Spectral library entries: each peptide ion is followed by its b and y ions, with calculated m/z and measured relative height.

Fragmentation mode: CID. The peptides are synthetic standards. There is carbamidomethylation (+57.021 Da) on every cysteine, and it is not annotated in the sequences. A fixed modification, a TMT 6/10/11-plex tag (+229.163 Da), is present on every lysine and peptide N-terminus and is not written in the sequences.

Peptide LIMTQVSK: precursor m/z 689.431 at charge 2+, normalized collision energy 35
343.254 | 86 b1;
345.721 | 3 y4 2+;
376.276 | 46 y1;
456.338 | 89 b2;
463.308 | 83 y2;
562.376 | 52 y3;
587.379 | 67 b3;
791.482 | 67 y5;
816.485 | 41 b5;
915.553 | 52 b6;
922.523 | 100 y6;
1002.586 | 35 b7;
1035.607 | 98 y7

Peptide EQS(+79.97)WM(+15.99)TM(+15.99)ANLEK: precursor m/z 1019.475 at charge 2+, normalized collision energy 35
359.213 | 2 b1;
376.276 | 5 y1;
487.271 | 2 b2;
505.318 | 2 y2;
618.402 | 2 y3;
732.445 | 2 y4;
803.482 | 3 y5;
950.518 | 2 y6;
987.384 | 100 b5;
1051.566 | 2 y7;
1384.680 | 3 y9;
1662.674 | 2 b11

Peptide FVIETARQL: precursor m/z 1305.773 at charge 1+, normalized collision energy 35
377.239 | 10 b1;
416.262 | 2 y3;
476.307 | 36 b2;
487.299 | 5 y4;
588.346 | 45 y5;
589.391 | 41 b3;
717.389 | 6 y6;
718.434 | 68 b4;
819.481 | 48 b5;
830.473 | 5 y7;
890.518 | 44 b6;
929.541 | 8 y8;
1046.620 | 100 b7;
1174.678 | 41 b8

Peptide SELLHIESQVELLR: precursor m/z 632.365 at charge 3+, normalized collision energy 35
288.203 | 3 y2;
315.203 | 6 y5 2+;
317.202 | 1 b1;
401.287 | 16 y3;
405.240 | 95 b5 2+;
422.748 | 1 y7 2+;
446.245 | 11 b2;
461.782 | 26 b6 2+;
487.269 | 3 y8 2+;
526.303 | 53 b7 2+;
530.330 | 21 y4;
543.811 | 5 y9 2+;
559.329 | 24 b3;
569.819 | 15 b8 2+;
612.341 | 29 y10 2+;
668.883 | 1 y11 2+;
672.413 | 100 b4;
683.382 | 17 b10 2+;
725.425 | 4 y12 2+;
747.904 | 16 b11 2+;
757.457 | 15 y6;
789.946 | 6 y13 2+;
804.446 | 16 b12 2+;
809.472 | 23 b5;
844.489 | 47 y7;
860.988 | 13 b13 2+;
922.556 | 5 b6;
973.531 | 67 y8;
1051.599 | 2 b7;
1086.615 | 30 y9;
1223.674 | 1 y10

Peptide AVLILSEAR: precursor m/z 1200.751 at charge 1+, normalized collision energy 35
400.276 | 29 b2;
462.231 | 2 y4;
513.360 | 77 b3;
575.315 | 3 y5;
626.444 | 100 b4;
688.399 | 4 y6;
739.528 | 85 b5;
801.483 | 5 y7;
826.560 | 39 b6;
900.551 | 3 y8;
955.603 | 63 b7;
1026.640 | 76 b8

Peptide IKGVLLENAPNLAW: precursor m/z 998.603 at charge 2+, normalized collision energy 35
343.254 | 1 b1;
600.314 | 10 y5;
606.410 | 3 b7 2+;
663.431 | 12 b8 2+;
671.351 | 3 y6;
698.950 | 39 b9 2+;
700.512 | 6 b2;
747.476 | 4 b10 2+;
757.534 | 2 b3;
785.394 | 2 y7;
804.498 | 46 b11 2+;
827.480 | 3 y13 2+;
856.602 | 13 b4;
861.040 | 93 b12 2+;
896.558 | 100 b13 2+;
914.437 | 2 y8;
969.686 | 12 b5;
1082.770 | 8 b6;
1211.813 | 11 b7;
1325.856 | 11 b8;
1396.893 | 38 b9

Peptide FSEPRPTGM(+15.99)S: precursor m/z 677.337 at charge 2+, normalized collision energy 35
377.239 | 6 b1;
464.271 | 6 b2;
508.207 | 4 y5;
551.298 | 3 b8 2+;
593.313 | 100 b3;
624.816 | 4 b9 2+;
761.361 | 60 y7;
846.467 | 6 b5;
977.436 | 4 y9

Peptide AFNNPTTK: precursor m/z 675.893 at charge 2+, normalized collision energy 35
301.207 | 60 b1;
376.276 | 67 y1;
448.276 | 53 b2;
477.323 | 57 y2;
562.319 | 100 b3;
578.371 | 23 y3;
773.414 | 13 b5;
789.467 | 57 y5;
874.462 | 23 b6;
903.510 | 60 y6;
975.510 | 27 b7;
1050.578 | 63 y7

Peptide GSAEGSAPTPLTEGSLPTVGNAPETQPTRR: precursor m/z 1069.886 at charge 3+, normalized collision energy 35
374.224 | 12 b2;
379.717 | 19 y6 2+;
445.261 | 15 b3;
492.765 | 12 y8 2+;
528.283 | 8 y9 2+;
529.320 | 8 y4;
574.303 | 51 b4;
585.305 | 5 y10 2+;
613.815 | 14 y11 2+;
631.325 | 20 b5;
657.379 | 2 y5;
663.350 | 12 y12 2+;
718.357 | 51 b6;
758.427 | 14 y6;
762.400 | 58 y14 2+;
789.394 | 90 b7;
818.942 | 14 y15 2+;
862.458 | 12 y16 2+;
886.447 | 7 b8;
955.490 | 3 y18 2+;
984.522 | 8 y8;
987.494 | 76 b9;
1006.014 | 17 y19 2+;
1055.559 | 75 y9;
1111.082 | 47 y21 2+;
1161.606 | 7 y22 2+;
1169.602 | 10 y10;
1197.631 | 17 b11;
1210.132 | 100 y23 2+;
1226.624 | 7 y11;
1245.651 | 44 y24 2+;
1289.167 | 34 y25 2+;
1298.679 | 10 b12;
1317.678 | 83 y26 2+;
1325.692 | 3 y12;
1382.199 | 39 y27 2+;
1417.718 | 34 y28 2+;
1426.740 | 7 y13;
1427.722 | 59 b13;
1461.234 | 32 y29 2+;
1484.743 | 7 b14;
1517.270 | 88 b29 2+;
1523.792 | 19 y14;
1571.775 | 20 b15;
1636.877 | 2 y15;
1684.859 | 42 b16;
1723.909 | 2 y16;
1780.930 | 7 y17;
1882.960 | 3 b18;
1982.028 | 10 b19

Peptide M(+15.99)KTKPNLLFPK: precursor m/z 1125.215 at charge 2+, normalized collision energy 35
376.276 | 8 y1;
473.328 | 100 y2;
620.397 | 38 y3;
702.436 | 2 b6 2+;
733.481 | 15 y4;
734.464 | 1 b2;
815.520 | 18 b8 2+;
846.565 | 4 y5;
889.054 | 43 b9 2+;
937.116 | 5 y10 2+;
937.581 | 11 b10 2+;
960.608 | 2 y6;
1057.661 | 42 y7;
1192.769 | 34 b4;
1403.865 | 5 b6;
1414.919 | 6 y8;
1515.966 | 5 y9;
1516.949 | 11 b7;
1630.033 | 31 b8;
1777.101 | 88 b9

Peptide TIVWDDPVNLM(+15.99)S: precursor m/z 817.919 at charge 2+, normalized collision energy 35
253.085 | 9 y2;
331.218 | 1 b1;
366.169 | 7 y3;
444.302 | 13 b2;
480.212 | 14 y4;
543.370 | 34 b3;
676.333 | 24 y6;
729.450 | 16 b4;
791.360 | 100 y7;
844.477 | 16 b5;
906.387 | 6 y8;
959.504 | 43 b6;
1092.467 | 19 y9;
1155.625 | 59 b8;
1191.535 | 6 y10;
1269.668 | 23 b9;
1382.752 | 33 b10

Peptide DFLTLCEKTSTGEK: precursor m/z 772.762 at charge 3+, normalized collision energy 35
345.197 | 31 b1;
375.713 | 6 y5 2+;
376.276 | 47 y1;
492.266 | 24 b2;
505.318 | 8 y2;
562.340 | 24 y3;
604.866 | 47 y7 2+;
605.350 | 57 b3;
663.387 | 27 y4;
669.387 | 12 y8 2+;
706.397 | 31 b4;
733.410 | 43 b8 2+;
749.403 | 47 y9 2+;
750.419 | 100 y5;
783.934 | 12 b9 2+;
805.945 | 20 y10 2+;
819.481 | 14 b5;
827.450 | 29 b10 2+;
851.467 | 29 y6;
856.469 | 71 y11 2+;
877.974 | 16 b11 2+;
906.484 | 6 b12 2+;
913.011 | 35 y12 2+;
971.006 | 51 b13 2+;
979.512 | 29 b6;
986.545 | 94 y13 2+;
1108.555 | 20 b7;
1337.768 | 4 y8;
1497.798 | 4 y9

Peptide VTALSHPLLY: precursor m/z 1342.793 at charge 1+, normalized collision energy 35
430.286 | 5 b2;
501.323 | 17 b3;
505.302 | 2 y4;
614.407 | 28 b4;
642.361 | 2 y5;
701.440 | 41 b5;
729.393 | 2 y6;
838.498 | 79 b6;
842.477 | 3 y7;
913.514 | 3 y8;
935.551 | 3 b7;
1014.562 | 7 y9;
1048.635 | 33 b8;
1161.719 | 100 b9

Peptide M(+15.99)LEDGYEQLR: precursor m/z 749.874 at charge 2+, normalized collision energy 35
288.203 | 1 y2;
377.206 | 4 b1;
416.262 | 15 y3;
490.290 | 2 b2;
545.304 | 1 y4;
619.332 | 12 b3;
734.359 | 60 b4;
765.389 | 100 y6;
791.381 | 3 b5;
880.416 | 13 y7;
954.444 | 5 b6;
1009.458 | 6 y8;
1083.487 | 11 b7;
1122.543 | 11 y9;
1211.545 | 5 b8;
1324.629 | 6 b9